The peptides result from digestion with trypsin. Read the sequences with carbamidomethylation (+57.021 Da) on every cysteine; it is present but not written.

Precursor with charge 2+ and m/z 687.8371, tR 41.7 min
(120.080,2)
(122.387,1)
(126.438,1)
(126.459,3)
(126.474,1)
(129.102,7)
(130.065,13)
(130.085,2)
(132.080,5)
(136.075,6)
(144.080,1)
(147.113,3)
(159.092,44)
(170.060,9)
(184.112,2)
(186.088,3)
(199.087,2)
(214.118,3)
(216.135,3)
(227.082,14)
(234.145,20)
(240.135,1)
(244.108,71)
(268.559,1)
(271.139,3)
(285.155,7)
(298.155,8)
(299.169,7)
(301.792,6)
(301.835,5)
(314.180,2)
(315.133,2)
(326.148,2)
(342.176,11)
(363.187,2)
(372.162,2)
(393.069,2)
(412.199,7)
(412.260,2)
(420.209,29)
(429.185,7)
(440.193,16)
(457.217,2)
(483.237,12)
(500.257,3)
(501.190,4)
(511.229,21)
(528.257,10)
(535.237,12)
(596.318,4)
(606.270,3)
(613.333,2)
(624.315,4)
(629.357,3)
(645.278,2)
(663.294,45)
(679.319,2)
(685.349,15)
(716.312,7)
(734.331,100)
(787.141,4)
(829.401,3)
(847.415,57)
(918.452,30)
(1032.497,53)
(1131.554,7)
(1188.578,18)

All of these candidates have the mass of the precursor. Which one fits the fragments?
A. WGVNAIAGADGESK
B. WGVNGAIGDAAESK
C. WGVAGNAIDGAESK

Choice A, WGVNAIAGADGESK. How many b and y ions does each candidate match? 16 for A, 9 for B and 8 for C.

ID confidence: 99%
Peak labels: y1-H2O at 129.102; y1-NH3 at 130.085; y1 at 147.113; imm. W at 159.092; int. NA at 186.088; int. VN at 214.118; y2-H2O at 216.135; y2 at 234.145; b2 at 244.108; int. GVN at 271.139; int. VNA at 285.155; int. NAI at 299.169; int. GVNA at 342.176; y3 at 363.187; y4 at 420.209; b4-NH3 at 440.193; b4 at 457.217; a5 at 500.257; b5-NH3 at 511.229; b5 at 528.257; y5 at 535.237; y6 at 606.270; b6-NH3 at 624.315; y7-H2O at 645.278; y7 at 663.294; parent-NH3++ at 679.319; y8 at 734.331; y9-H2O at 829.401; y9 at 847.415; y10 at 918.452; y11 at 1032.497; y12 at 1131.554; y13 at 1188.578